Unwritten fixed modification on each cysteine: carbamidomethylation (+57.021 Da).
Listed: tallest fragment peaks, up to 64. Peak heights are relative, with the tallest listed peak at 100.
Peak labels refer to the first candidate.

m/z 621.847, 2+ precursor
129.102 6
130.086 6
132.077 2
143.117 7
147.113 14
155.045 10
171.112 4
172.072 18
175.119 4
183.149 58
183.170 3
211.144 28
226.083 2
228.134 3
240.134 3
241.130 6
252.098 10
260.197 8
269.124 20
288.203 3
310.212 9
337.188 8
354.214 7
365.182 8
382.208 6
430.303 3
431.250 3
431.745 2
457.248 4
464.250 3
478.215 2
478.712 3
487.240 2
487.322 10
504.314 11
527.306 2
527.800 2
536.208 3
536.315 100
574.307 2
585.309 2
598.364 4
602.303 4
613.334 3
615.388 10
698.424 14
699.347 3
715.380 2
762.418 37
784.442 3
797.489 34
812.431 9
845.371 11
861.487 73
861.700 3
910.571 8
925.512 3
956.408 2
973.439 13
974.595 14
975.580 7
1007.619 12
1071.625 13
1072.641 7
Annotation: [(129.10, "y(1)-H2O"), (130.09, "y(1)-NH3"), (143.12, "internal GL-CO"), (147.11, "y(1)"), (155.05, "b(2)-NH3"), (171.11, "internal GL"), (172.07, "b(2)"), (183.15, "internal PI-CO"), (211.14, "internal PI"), (228.13, "internal GGL"), (241.13, "a(3)"), (252.10, "b(3)-NH3"), (260.20, "y(2)"), (269.12, "b(3)"), (310.21, "internal PIV"), (354.21, "a(4)"), (365.18, "b(4)-NH3"), (382.21, "b(4)"), (430.30, "y(4)"), (431.25, "y(8)(2+)"), (457.25, "internal PIVM[Oxidation]"), (464.25, "b(5)-NH3"), (487.32, "y(5)"), (504.31, "y(10)-CH4SO(2+)"), (527.80, "y(10)-NH3(2+)"), (536.32, "y(10)(2+)"), (585.31, "internal PIVM[Oxidation]Q"), (613.33, "prec-NH3(2+)"), (615.39, "y(6)"), (698.42, "y(7)-CH4SO"), (762.42, "y(7)"), (797.49, "y(8)-CH4SO"), (861.49, "y(8)"), (910.57, "y(9)-CH4SO"), (1007.62, "y(10)-CH4SO"), (1071.63, "y(10)")]
Likeliest peptide: GNPIVM[Oxidation]QGGLLK [near certain, 99%]
Elemental formula: C54H95N15O16S
Monoisotopic mass: 1241.6802 Da
Protein: Uncharacterized protein (RvY_04858-1, A0A1D1UT19)
Residues: 560-571
Protein's organism: Ramazzottius varieornatus
Stretches of unproven order: G1-N2, G9-L10

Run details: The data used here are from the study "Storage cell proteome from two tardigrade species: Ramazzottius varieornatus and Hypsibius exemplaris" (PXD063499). The study covers Ramazzottius varieornatus and Hypsibius exemplaris. Two tardigrade species with different desiccation tolerance were compared by proteomics of their isolated storage cells, aiming to identify protein differences that could explain the tolerance disparity. Storage cells were isolated from starved adult animals of each species. The sample: material: storage cells; treatment: starved 48 h. Cleaved with trypsin. For these measurements the instrument was Orbitrap Exploris 480 and fragmentation was done by HCD.